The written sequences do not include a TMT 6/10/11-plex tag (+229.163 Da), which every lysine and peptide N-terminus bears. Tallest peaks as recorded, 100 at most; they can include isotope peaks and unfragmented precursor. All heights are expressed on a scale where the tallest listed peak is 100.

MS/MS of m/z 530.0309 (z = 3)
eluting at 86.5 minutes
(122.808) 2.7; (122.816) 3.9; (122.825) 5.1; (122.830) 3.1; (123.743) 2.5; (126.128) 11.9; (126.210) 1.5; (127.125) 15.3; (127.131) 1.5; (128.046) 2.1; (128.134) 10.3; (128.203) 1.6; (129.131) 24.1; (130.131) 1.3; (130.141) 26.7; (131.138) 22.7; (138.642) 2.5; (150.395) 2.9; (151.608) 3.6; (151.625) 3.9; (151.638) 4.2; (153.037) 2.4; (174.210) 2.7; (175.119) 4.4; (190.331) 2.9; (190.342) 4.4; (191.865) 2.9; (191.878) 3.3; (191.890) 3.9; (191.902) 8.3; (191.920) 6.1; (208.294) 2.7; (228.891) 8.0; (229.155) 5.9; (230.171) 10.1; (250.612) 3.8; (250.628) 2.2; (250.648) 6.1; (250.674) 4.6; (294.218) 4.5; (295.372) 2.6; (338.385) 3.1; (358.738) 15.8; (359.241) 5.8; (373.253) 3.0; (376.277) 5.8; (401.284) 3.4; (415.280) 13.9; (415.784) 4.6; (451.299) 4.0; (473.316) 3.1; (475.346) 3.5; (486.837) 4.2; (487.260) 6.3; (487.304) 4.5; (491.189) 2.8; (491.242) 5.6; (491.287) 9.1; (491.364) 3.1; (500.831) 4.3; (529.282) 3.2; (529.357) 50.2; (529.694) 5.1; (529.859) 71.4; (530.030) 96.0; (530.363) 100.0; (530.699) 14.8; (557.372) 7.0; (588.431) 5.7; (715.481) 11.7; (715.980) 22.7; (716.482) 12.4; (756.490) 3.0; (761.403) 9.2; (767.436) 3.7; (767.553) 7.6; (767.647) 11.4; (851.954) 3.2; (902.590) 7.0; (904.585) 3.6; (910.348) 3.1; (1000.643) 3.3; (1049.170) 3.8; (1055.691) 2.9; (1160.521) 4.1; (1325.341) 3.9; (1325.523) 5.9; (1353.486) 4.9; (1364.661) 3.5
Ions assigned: 530.363 precursor³⁺ 13C, 530.030 precursor³⁺, 130.141 tag reporter, 129.131 tag reporter, 131.138 tag reporter, 127.125 tag reporter, 530.699 precursor³⁺ 13C2, 126.128 tag reporter, 128.134 tag reporter, 230.171 cleaved tag, 557.372 b7²⁺, 376.277 y1, 588.431 y3, 294.218 b1²⁺, 500.831 b6²⁺, 451.299 b5²⁺, 475.346 y2, 373.253 b3²⁺, 127.131 tag reporter, 130.131 tag reporter
Candidate peptides:
#1 KTGVGVLVK (probable)
Elemental formula: C65[13C]12H137N14[15N]3O17
Monoisotopic mass: 1587.0692 Da
Precursor error: +1.1 ppm
Share of listed intensity explained: 45%
Order taken from the database: T2-G3, V4-G5

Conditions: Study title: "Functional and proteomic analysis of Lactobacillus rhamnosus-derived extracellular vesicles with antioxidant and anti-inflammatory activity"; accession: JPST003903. The sample is from Lacticaseibacillus rhamnosus. The study compares the proteomes of naturally secreted extracellular vesicles (EVs) and artificially generated cell-derived vesicles (CDVs) from a water kefir isolate of Lactobacillus rhamnosus. The vesicle types were also compared in antioxidant and anti-inflammatory cell assays. Six samples were TMT 6-plex labelled and pooled into one LC-MS/MS run. Sample details: strain: BS-Pro-8 (KCTC 15876BP); material: bacterial vesicles (extracellular vesicles and cell-derived vesicles, pooled); method: TMT 6-plex, nano-LC C18, Orbitrap Exploris 480; tmt channels: extracellular vesicles and cell-derived vesicles. Peptides were produced with trypsin as the protease. Acquired with HCD fragmentation.